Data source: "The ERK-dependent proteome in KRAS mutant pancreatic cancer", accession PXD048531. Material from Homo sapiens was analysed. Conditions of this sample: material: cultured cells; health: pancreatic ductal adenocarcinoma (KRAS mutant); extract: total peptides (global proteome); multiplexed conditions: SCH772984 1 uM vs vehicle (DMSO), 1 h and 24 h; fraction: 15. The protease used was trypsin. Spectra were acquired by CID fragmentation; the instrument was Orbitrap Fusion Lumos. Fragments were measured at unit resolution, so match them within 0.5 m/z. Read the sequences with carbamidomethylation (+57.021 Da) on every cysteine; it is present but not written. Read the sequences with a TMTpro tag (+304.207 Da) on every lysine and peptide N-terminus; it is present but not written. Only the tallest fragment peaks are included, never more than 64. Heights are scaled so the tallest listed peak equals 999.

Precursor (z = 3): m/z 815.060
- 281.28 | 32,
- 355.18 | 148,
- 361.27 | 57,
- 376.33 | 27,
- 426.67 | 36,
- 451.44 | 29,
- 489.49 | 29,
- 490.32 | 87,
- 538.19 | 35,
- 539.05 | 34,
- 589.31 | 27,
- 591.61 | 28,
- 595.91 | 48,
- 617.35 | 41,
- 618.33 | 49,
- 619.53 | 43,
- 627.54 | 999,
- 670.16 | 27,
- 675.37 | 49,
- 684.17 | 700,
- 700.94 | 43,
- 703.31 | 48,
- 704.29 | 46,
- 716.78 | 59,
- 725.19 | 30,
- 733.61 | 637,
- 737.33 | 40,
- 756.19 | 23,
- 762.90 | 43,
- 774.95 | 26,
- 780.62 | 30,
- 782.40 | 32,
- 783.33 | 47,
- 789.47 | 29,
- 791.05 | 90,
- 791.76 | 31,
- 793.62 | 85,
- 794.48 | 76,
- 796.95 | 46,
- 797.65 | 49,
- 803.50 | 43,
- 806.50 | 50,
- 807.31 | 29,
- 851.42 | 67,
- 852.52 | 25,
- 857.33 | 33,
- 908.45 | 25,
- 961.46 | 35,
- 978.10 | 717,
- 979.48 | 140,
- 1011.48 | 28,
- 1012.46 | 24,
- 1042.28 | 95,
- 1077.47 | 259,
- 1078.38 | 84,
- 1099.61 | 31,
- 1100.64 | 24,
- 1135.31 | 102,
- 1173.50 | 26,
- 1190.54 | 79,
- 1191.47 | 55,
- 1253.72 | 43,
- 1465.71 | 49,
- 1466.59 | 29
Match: ALQYACGNALVCDNVEDAR
Reliability: 99%
Formula: C95[13C]7H164N28[15N]2O35S2
Theoretical neutral mass: 2442.1592 Da
Explained intensity: 61%
Bond coverage: 13 of 18
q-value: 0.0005
Organism: Homo sapiens
Measured neutral mass: 2442.158 Da
Ion assignments: 627.54 (b9++), 684.17 (b10++), 733.61 (b11++), 1077.47 (y9), 1135.31 (b18++), 1042.28 (b16++), 490.32 (y4), 1078.38 (y9 13C), 1190.54 (y10), 851.42 (b5), 716.78 (y13++), 361.27 (y3), 1191.47 (y10 13C), 1465.71 (b11), 595.91 (y10++), 703.31 (y6), 796.95 (y14++), 1253.72 (b9), 617.35 (b3), 961.46 (y8-NH3), 1099.61 (b17++), 780.62 (b4), 1466.59 (b11 13C), 1011.48 (b6), 376.33 (b1), 852.52 (b5 13C)